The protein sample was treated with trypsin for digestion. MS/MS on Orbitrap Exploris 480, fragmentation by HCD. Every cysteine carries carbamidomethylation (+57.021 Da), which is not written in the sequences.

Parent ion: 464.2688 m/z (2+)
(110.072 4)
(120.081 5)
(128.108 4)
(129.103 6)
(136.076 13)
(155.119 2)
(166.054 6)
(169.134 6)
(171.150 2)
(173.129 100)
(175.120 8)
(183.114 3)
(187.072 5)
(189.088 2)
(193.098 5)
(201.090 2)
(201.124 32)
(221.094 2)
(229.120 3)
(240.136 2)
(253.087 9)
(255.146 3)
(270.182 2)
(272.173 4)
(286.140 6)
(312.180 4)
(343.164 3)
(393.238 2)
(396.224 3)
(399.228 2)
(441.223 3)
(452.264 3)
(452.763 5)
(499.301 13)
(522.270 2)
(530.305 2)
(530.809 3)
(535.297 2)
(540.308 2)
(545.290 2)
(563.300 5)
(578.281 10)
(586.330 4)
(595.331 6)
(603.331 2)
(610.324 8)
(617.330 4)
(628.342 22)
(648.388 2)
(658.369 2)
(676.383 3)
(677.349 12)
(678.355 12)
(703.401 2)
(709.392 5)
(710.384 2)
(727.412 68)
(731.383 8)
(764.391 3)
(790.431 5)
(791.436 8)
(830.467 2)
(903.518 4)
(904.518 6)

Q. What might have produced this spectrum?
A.
* TVVENLPR | 0.99

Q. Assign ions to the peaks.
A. 173.129 = a2 | 175.120 = y1 | 183.114 = b2-H2O | 201.124 = b2 | 229.120 = internal-VE | 255.146 = y2-NH3 | 272.173 = y2 | 343.164 = internal-VEN | 499.301 = y4 | 628.342 = y5 | 710.384 = y6-NH3 | 727.412 = y6
Likely also present: TVEGVLIVHEHR, 3+, precursor 463.59. Ions: 312.180 = y2 | 441.223 = y3 | 578.281 = y4 | 677.349 = y5 | 790.431 = y6 | 903.518 = y7